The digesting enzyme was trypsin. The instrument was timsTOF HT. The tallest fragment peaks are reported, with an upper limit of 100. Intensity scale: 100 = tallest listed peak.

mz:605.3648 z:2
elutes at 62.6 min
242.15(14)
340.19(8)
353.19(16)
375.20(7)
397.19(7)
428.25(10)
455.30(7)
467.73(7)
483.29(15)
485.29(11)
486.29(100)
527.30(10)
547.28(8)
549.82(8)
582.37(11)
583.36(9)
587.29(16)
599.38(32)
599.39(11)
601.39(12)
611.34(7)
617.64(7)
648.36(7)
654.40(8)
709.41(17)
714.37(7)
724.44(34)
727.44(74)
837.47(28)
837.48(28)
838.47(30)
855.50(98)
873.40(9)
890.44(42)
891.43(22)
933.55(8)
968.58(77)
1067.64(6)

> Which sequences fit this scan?
AAVLQQLPLEK
Probability correct: 0.99

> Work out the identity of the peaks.
ion	m/z
y4	486.29
y7	855.50
y8	968.58
y6	727.44
b7	724.44
y5	599.38
y7-NH3	838.47
y7-H2O	837.48
b5	483.29
b3	242.15
y7^2+	428.25
a5	455.30
y9	1067.64

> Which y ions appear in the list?
y4, y5, y6, y7, y8 and y9.